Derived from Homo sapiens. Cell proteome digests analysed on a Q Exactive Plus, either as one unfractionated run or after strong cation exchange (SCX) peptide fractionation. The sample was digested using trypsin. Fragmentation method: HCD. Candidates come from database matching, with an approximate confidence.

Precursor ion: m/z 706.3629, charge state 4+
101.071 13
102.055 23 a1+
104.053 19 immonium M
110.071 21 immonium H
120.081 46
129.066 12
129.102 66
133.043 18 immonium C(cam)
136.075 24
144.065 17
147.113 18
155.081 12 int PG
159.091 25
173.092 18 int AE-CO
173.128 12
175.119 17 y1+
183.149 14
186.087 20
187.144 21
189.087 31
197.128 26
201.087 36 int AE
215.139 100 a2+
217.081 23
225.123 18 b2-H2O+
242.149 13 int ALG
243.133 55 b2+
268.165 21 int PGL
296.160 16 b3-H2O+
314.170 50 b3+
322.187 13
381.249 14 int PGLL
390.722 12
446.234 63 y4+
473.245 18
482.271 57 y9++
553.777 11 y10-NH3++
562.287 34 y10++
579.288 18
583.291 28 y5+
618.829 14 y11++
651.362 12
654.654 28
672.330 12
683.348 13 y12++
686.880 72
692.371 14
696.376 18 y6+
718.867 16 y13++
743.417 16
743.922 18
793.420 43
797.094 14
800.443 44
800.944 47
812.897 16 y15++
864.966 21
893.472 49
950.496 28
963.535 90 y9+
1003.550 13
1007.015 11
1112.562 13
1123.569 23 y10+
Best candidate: ELALGSNKLGDVGMAELC[Carbamidomethyl]PGLLHPSSR isolated at M+1
Confidence in the match: uncertain, 60%
Other contenders: ELALGSN[Deamidated]KLGDVGMAELC[Carbamidomethyl]PGLLHPSSR - outside chance, 25%
Either deamidation, or the instrument picked a heavier isotope.
From protein: Ribonuclease inhibitor (RNH1, P13489)
Protein positions: 231-257
Species: Homo sapiens
Observed mass: 2821.422 Da (M+1 peak)